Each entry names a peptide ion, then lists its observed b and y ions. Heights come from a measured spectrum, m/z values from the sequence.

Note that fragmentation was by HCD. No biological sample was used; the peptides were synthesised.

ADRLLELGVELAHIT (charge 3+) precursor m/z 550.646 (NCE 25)
MZ = 120.07 rel = 7 ion = y1
MZ = 233.15 rel = 4 ion = y2
MZ = 277.67 rel = 2 ion = y5²⁺
MZ = 285.17 rel = 1 ion = b5²⁺
MZ = 342.19 rel = 7 ion = y6²⁺
MZ = 349.70 rel = 11 ion = b6²⁺
MZ = 370.21 rel = 16 ion = y3
MZ = 391.72 rel = 18 ion = y7²⁺
MZ = 406.24 rel = 14 ion = b7²⁺
MZ = 420.23 rel = 8 ion = y8²⁺
MZ = 434.75 rel = 35 ion = b8²⁺
MZ = 441.25 rel = 38 ion = y4
MZ = 456.26 rel = 3 ion = b4
MZ = 476.78 rel = 12 ion = y9²⁺
MZ = 484.28 rel = 23 ion = b9²⁺
MZ = 548.80 rel = 16 ion = b10²⁺
MZ = 554.33 rel = 45 ion = y5
MZ = 569.34 rel = 12 ion = b5
MZ = 605.35 rel = 4 ion = b11²⁺
MZ = 640.86 rel = 1 ion = b12²⁺
MZ = 683.37 rel = 100 ion = y6
MZ = 698.38 rel = 56 ion = b6
MZ = 709.39 rel = 11 ion = b13²⁺
MZ = 765.94 rel = 8 ion = b14²⁺
MZ = 782.44 rel = 16 ion = y7
MZ = 811.47 rel = 30 ion = b7
MZ = 839.46 rel = 38 ion = y8
MZ = 868.49 rel = 76 ion = b8
MZ = 952.55 rel = 5 ion = y9
MZ = 967.56 rel = 18 ion = b9
MZ = 1096.60 rel = 9 ion = b10

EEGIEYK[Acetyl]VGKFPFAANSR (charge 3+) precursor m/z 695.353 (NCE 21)
MZ = 259.09 rel = 12 ion = b2
MZ = 316.11 rel = 7 ion = b3
MZ = 381.70 rel = 86 ion = y7²⁺
MZ = 429.20 rel = 7 ion = b4
MZ = 447.23 rel = 10 ion = y4
MZ = 455.23 rel = 25 ion = y8²⁺
MZ = 518.27 rel = 17 ion = y5
MZ = 588.30 rel = 3 ion = b10²⁺
MZ = 661.83 rel = 7 ion = b11²⁺
MZ = 665.34 rel = 13 ion = y6
MZ = 682.38 rel = 16 ion = y12²⁺
MZ = 721.30 rel = 3 ion = b6
MZ = 762.39 rel = 100 ion = y7
MZ = 763.91 rel = 40 ion = y13²⁺
MZ = 783.90 rel = 7 ion = b13²⁺
MZ = 819.41 rel = 9 ion = b14²⁺
MZ = 828.43 rel = 99 ion = y14²⁺
MZ = 909.46 rel = 16 ion = y8
MZ = 913.48 rel = 64 ion = y16²⁺
MZ = 1175.59 rel = 4 ion = b10
MZ = 1322.66 rel = 11 ion = b11

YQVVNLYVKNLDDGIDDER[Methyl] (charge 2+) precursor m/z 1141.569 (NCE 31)
MZ = 189.13 rel = 19 ion = y1
MZ = 292.13 rel = 100 ion = b2
MZ = 318.18 rel = 98 ion = y2
MZ = 391.20 rel = 78 ion = b3
MZ = 433.20 rel = 38 ion = y3
MZ = 490.27 rel = 24 ion = b4
MZ = 604.31 rel = 6 ion = b5
MZ = 717.39 rel = 18 ion = b6
MZ = 718.34 rel = 83 ion = y6
MZ = 833.36 rel = 46 ion = y7
MZ = 880.46 rel = 18 ion = b7
MZ = 896.94 rel = 31 ion = y15²⁺
MZ = 946.47 rel = 29 ion = y16²⁺
MZ = 948.39 rel = 29 ion = y8
MZ = 979.52 rel = 6 ion = b8
MZ = 996.01 rel = 24 ion = y17²⁺
MZ = 1061.47 rel = 17 ion = y9
MZ = 1175.52 rel = 67 ion = y10
MZ = 1303.61 rel = 62 ion = y11
MZ = 1334.75 rel = 9 ion = b11
MZ = 1402.68 rel = 52 ion = y12
MZ = 1564.80 rel = 9 ion = b13
MZ = 1565.74 rel = 45 ion = y13
MZ = 1792.87 rel = 21 ion = y15

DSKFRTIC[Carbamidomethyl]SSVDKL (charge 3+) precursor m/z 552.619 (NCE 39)
MZ = 132.10 rel = 100 ion = y1
MZ = 203.07 rel = 25 ion = b2
MZ = 260.20 rel = 98 ion = y2
MZ = 317.67 rel = 13 ion = b5²⁺
MZ = 368.19 rel = 25 ion = b6²⁺
MZ = 375.22 rel = 46 ion = y3
MZ = 424.73 rel = 21 ion = b7²⁺
MZ = 474.29 rel = 13 ion = y4
MZ = 478.23 rel = 10 ion = b4
MZ = 504.75 rel = 14 ion = b8²⁺
MZ = 548.27 rel = 13 ion = b9²⁺
MZ = 561.32 rel = 13 ion = y5
MZ = 589.81 rel = 8 ion = y10²⁺
MZ = 591.78 rel = 8 ion = b10²⁺
MZ = 634.33 rel = 13 ion = b5
MZ = 641.32 rel = 11 ion = b11²⁺
MZ = 648.36 rel = 16 ion = y6
MZ = 663.35 rel = 29 ion = y11²⁺
MZ = 698.83 rel = 10 ion = b12²⁺
MZ = 727.40 rel = 10 ion = y12²⁺
MZ = 735.38 rel = 17 ion = b6
MZ = 808.39 rel = 16 ion = y7
MZ = 848.46 rel = 25 ion = b7
MZ = 921.47 rel = 8 ion = y8
MZ = 1008.49 rel = 6 ion = b8
MZ = 1095.53 rel = 8 ion = b9
MZ = 1182.56 rel = 8 ion = b10
MZ = 1281.63 rel = 6 ion = b11
MZ = 1396.65 rel = 5 ion = b12